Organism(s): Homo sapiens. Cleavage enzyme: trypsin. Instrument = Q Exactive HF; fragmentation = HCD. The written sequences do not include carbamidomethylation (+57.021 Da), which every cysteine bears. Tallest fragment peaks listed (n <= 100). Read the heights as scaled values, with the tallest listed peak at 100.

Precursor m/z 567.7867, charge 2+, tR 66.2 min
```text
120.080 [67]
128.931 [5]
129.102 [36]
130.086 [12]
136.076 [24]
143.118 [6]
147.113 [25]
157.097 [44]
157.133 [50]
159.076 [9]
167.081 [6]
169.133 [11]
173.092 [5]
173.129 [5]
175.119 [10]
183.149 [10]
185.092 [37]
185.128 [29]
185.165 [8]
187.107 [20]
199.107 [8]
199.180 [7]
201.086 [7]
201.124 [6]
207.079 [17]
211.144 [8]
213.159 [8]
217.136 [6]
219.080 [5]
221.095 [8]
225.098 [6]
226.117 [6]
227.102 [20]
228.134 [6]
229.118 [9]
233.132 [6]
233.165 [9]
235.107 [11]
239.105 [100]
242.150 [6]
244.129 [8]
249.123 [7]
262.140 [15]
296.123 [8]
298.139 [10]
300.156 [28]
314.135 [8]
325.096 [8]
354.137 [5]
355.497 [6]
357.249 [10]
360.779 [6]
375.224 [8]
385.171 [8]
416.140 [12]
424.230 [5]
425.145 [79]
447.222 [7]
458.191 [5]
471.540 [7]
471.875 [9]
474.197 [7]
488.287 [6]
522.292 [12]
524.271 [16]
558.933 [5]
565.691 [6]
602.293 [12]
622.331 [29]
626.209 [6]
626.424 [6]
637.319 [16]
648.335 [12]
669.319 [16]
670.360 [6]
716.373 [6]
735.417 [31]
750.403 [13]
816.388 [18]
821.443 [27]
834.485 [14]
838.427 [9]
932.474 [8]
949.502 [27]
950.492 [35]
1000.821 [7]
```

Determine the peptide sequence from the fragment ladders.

The precursor appears at m/z 567.7867 with charge 2+; its neutral mass is 1133.559 Da.

y ions: C-terminus first, starting mass water plus a proton (19.018):
y1 147.113: +128.095 = K
y2 262.140: +115.027 = D
y3 375.224: +113.084 = L/I
y4 522.292: +147.068 = F
y5 637.319: +115.027 = D
y6 750.403: +113.084 = L/I
y7 821.443: +71.040 = A
From the last y ion to the whole peptide (MH+): 313.12 = an unresolved gap

The b series goes from the N-terminus, and its starting value is a proton (1.007):
b2 185.092: +184.085 = a gap (could be P + S, in either order)
b3 314.135: +129.043 = E
b4 385.171: +71.036 = A

Putting the steps together: (184.085 Da)EALDFLDK. This is not a full sequence. Read L as L or I.

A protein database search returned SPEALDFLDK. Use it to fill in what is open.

SP accounts for the 184.085 gap (calc. 184.085).
The whole peptide comes to 1133.560 Da, against 1133.559 measured.

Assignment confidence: 99%
Ions assigned: 147.113 = y1 | 262.140 = y2 | 375.224 = y3 | 522.292 = y4 | 637.319 = y5 | 750.403 = y6 | 821.443 = y7 | 524.271 = y9++ | 185.092 = b2 | 314.135 = b3 | 385.171 = b4 | 129.102 = y1-H2O | 130.086 = y1-NH3 | 244.129 = y2-H2O | 932.474 = y8-H2O | 167.081 = b2-H2O | 296.123 = b3-H2O | 157.097 = a2 | 298.139 = int. PEA | 300.156 = int. ALD | 447.222 = int. ALDF | 120.080 = F immonium